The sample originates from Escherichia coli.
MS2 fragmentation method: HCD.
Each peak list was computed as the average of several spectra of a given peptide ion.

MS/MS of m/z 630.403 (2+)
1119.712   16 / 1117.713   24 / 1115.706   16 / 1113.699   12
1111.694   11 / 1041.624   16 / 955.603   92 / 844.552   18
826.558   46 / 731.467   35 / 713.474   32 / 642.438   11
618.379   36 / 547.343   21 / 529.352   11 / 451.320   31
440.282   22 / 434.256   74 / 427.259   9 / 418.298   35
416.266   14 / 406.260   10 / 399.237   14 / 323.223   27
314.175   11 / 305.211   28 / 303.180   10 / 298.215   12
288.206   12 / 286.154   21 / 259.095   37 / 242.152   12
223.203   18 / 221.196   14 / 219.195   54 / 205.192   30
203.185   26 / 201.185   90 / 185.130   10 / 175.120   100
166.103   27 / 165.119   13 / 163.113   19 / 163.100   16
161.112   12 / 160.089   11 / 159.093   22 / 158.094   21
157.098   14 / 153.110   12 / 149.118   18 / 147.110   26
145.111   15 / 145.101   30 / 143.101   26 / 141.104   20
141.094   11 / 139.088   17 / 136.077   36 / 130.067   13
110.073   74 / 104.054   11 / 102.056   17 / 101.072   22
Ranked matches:
* [iTRAQ8plex]-EIALILQR: 99%
Source protein: 30S ribosome-binding factor (rbfA, P0A7G2) | Location: 18-25
Fragment ions:
immonium Q: 101.072
immonium E: 102.056
y1-NH3: 158.094
y1: 175.120
y2-NH3: 286.154
int IAL: 298.215
y2: 303.180
cleaved tag: 305.211
y3-NH3: 399.237
a1: 406.260
y3: 416.266
b1: 434.256
y4: 529.352
b2: 547.343
b3: 618.379
y5: 642.438
y6: 713.474
b4: 731.467
y7: 826.558
b5: 844.552